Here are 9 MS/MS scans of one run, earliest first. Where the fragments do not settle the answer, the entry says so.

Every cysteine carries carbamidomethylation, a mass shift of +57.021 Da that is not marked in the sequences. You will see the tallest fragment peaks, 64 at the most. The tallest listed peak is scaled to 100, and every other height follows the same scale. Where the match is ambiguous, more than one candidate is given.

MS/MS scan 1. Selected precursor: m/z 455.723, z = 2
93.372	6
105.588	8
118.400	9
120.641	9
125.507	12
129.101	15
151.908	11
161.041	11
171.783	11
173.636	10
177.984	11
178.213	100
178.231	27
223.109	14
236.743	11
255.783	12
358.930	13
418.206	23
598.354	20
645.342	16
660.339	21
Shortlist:
#1 SYK[+114.0429]GEGR [0.75]
Annotation: 223.11 a2 | 418.21 y4 | 660.34 y5

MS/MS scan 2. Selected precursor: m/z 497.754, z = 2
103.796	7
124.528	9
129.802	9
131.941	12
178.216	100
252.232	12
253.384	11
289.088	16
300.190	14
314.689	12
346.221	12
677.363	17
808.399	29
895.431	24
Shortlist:
#1 VSMSK[+114.0429]NSK [0.75]
#2 VSMSKNSK[+114.0429] [0.15]
The peaks do not settle the modification site.
Annotation, assuming the first: 677.36 y5 | 808.40 y6 | 895.43 y7

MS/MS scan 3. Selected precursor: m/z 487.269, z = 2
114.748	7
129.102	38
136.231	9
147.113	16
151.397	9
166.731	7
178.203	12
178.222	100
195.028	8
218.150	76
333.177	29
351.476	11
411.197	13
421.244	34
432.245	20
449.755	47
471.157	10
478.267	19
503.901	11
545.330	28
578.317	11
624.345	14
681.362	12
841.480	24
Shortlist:
#1 EGK[+114.0429]IVDAK [0.98]
Share of listed intensity explained: 42%; Bonds covered: 5 of 7; Residues the ladder does not order: E1-K3
Annotation: 129.10 y1-H2O | 147.11 y1 | 218.15 y2 | 333.18 y3 | 411.20 b3-H2O | 432.25 y4 | 478.27 prec-H2O²⁺ | 545.33 y5

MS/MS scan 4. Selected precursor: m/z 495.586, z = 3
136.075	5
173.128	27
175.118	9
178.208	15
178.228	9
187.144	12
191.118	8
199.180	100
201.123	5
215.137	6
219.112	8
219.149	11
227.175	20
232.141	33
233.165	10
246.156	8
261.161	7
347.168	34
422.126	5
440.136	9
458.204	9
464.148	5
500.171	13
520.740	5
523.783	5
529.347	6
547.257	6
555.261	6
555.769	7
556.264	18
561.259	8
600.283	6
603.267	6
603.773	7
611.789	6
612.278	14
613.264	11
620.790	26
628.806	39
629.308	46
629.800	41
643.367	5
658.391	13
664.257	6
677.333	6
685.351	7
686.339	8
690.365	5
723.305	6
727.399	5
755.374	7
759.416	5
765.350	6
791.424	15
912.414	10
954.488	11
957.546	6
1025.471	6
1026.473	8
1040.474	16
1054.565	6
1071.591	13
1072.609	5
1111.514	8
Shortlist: unknown

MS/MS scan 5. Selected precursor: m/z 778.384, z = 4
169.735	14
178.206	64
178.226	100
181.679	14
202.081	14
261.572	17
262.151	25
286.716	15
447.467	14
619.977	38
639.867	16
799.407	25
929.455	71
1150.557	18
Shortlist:
#1 SNIGTEGGPPPFVPFGQK[+114.0429]CVSHVQVDSR [0.60]
Annotation: 202.08 b2 | 262.15 y2 | 619.98 y15³⁺ | 929.46 y15²⁺

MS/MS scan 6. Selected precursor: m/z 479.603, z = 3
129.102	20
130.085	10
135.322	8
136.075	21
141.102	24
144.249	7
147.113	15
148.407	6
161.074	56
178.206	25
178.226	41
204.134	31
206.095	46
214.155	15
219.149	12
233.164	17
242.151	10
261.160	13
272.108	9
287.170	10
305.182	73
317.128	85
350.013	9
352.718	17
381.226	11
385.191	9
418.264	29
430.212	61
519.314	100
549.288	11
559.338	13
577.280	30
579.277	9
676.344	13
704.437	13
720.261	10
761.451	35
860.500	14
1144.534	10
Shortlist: no peptide assigned

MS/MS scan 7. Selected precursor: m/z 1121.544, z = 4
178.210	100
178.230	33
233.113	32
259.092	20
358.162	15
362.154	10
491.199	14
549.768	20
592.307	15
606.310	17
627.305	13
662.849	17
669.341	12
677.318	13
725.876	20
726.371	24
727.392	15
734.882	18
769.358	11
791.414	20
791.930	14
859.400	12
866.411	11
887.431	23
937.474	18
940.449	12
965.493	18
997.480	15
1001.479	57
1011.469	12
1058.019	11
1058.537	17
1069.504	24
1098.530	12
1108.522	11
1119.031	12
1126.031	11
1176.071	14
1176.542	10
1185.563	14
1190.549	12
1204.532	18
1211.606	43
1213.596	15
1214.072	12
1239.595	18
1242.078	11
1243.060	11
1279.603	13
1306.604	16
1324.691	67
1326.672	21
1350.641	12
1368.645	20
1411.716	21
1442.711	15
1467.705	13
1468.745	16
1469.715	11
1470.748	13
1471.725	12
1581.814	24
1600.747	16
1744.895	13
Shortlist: no reliable match

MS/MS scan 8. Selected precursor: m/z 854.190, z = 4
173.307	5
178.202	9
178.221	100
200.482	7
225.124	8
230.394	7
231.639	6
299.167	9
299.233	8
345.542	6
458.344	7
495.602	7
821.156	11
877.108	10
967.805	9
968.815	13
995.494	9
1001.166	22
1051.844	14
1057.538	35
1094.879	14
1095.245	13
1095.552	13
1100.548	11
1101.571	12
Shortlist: not identified

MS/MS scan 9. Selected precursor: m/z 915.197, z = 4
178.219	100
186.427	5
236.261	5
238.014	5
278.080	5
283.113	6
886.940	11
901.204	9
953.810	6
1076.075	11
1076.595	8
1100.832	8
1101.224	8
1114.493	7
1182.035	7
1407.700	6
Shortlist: no peptide assigned

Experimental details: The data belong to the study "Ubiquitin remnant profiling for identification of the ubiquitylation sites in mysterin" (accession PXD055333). Species: Homo sapiens. Recorded for this sample: strain: HEK293T; material: cells; genotype: mysterin wild type overexpression; extract: K-ε-GG ubiquitin remnant peptide enrichment. The protease used was trypsin. The instrument in this experiment was Orbitrap Fusion Lumos; ions were fragmented by HCD.